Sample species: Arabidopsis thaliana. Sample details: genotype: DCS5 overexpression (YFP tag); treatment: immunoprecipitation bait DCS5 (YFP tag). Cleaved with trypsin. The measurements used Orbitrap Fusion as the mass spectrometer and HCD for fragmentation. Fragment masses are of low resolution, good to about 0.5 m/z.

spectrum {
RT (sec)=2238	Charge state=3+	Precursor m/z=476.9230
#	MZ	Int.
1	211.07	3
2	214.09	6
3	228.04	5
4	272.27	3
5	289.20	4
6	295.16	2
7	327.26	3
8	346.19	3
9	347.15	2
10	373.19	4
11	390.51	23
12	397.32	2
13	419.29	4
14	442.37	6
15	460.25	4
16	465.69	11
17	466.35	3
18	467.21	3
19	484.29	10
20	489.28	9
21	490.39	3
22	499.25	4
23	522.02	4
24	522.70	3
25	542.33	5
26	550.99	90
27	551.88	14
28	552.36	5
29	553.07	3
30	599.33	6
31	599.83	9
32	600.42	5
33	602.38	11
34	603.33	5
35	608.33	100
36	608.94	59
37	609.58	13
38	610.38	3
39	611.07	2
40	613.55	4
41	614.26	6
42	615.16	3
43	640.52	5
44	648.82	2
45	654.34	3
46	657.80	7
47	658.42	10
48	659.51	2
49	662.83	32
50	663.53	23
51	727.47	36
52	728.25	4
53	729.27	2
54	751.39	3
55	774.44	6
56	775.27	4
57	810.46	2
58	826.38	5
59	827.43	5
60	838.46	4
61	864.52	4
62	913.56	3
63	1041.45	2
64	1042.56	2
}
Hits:
- NVDGLRGDIVTNR, 99%
Chemical formula: C58H101N21O21; Error: -0.6 ppm; Backbone bonds with an ion: 7 of 12; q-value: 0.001; Cleavage: one end was not made by the enzyme; Residues whose order the peaks leave open: N1-V2, G4-L5, G7-D8, V10-T11, N12-R13
Peak assignments: 214.09 -> b(2); 289.20 -> y(2); 373.19 -> y(3)-NH3; 465.69 -> y(8)(2+); 489.28 -> y(4); 490.39 -> y(4)+i; 499.25 -> b(5); 550.99 -> y(10)(2+); 602.38 -> y(5); 603.33 -> y(5)+i; 608.33 -> y(11)(2+); 774.44 -> y(7)